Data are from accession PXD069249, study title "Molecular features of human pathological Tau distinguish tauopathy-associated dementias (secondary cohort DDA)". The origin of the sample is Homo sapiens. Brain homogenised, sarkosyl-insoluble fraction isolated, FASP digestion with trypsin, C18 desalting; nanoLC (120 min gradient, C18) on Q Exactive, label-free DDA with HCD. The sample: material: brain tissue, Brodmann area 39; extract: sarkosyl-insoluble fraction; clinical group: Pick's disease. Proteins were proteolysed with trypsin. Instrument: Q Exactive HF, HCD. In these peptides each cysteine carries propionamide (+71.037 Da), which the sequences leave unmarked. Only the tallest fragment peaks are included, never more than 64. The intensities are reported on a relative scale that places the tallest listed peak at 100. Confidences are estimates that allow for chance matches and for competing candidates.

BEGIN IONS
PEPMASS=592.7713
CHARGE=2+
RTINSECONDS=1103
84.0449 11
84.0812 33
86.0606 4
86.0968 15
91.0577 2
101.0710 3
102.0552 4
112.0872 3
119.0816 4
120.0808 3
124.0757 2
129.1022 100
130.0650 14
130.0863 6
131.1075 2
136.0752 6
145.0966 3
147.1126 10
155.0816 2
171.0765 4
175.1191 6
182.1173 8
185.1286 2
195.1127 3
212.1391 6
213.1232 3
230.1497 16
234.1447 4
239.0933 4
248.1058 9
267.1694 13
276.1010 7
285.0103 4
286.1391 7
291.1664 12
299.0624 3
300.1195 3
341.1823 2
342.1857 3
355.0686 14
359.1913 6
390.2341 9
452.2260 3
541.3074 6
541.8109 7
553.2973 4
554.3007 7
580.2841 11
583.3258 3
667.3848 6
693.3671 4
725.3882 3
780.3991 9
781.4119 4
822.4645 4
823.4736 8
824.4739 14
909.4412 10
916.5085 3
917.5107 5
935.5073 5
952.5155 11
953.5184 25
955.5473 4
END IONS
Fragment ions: 175.1191 is y1, 452.2260 is y4, 580.2841 is y6, 693.3671 is y7, 780.3991 is y8, 909.4412 is y9, 276.1010 is b2, 248.1058 is a2, 84.0449 is E-H2O immonium, 86.0968 is L/I immonium, 102.0552 is E immonium, 112.0872 is R-NH3 immonium, 136.0752 is Y immonium
Candidate: TCESLGAGGYR
Probability: 99%
Mods: only the fixed ones | Formula: C48H77N15O18S | Calculated mass: 1183.5292 Da | Protein: Basement membrane-specific heparan sulfate proteoglycan core protein (HSPG2, P98160) | Location: 1627-1637 | Measured neutral mass: 1183.528 Da | Residues the ladder does not order: T1-C2, G6-A7, G8-Y10